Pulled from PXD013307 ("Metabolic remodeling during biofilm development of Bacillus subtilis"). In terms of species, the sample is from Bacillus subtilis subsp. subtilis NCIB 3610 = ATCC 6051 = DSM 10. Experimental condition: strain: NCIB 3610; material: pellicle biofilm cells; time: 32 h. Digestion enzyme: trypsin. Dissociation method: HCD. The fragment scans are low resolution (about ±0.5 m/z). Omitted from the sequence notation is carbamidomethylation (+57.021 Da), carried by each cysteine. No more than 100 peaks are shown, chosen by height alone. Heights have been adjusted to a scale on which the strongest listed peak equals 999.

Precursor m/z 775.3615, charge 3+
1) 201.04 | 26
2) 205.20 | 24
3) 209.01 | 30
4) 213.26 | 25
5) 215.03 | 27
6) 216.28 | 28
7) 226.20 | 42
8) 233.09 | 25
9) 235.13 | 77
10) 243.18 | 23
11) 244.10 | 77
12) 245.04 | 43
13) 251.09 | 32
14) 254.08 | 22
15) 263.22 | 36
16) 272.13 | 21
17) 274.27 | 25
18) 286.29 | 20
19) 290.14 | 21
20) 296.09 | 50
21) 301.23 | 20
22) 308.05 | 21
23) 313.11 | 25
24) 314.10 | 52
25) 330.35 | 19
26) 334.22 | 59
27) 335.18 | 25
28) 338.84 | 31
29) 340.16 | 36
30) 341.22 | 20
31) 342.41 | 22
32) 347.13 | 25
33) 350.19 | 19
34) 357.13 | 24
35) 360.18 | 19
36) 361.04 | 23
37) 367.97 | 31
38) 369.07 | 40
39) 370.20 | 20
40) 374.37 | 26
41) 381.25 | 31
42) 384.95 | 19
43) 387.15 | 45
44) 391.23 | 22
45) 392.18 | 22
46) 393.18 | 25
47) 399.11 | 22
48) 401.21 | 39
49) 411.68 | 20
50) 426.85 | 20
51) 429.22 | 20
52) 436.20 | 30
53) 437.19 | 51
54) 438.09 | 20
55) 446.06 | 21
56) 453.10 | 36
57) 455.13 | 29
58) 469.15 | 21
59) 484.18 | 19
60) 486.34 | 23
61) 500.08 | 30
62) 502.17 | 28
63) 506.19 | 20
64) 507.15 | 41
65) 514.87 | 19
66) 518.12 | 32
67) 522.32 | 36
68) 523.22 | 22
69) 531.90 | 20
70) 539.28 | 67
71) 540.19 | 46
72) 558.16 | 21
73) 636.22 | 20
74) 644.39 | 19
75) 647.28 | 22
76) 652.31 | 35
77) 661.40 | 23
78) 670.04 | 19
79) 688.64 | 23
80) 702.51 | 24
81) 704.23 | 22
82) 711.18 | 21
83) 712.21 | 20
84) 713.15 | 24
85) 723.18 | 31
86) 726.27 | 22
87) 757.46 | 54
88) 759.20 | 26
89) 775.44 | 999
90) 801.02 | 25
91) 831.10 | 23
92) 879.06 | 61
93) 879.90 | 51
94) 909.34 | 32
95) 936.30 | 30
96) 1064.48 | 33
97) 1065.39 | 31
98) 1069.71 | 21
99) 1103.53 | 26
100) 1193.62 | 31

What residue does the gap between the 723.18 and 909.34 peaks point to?
The residue mass of tryptophan (W) is 186.08, which matches the gap of 186.16.

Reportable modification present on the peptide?
No, none.

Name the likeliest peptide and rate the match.
FGYSIPSESTGECWAISAHPK
Probability: 0.99
Competing matches: none

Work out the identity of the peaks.
244.10 y2+; 340.16 a3+; 350.19 b3-H2O+; 367.97 b3+; 381.25 y3+; 453.10 y12+++; 455.13 b4+; 539.28 y5+; 652.31 y6+; 723.18 y7+; 879.06 y16++; 909.34 y8+

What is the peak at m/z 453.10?
The peak at m/z 453.10 is y12+++: the last 12 residues (TGECWAISAHPK), charge 3+.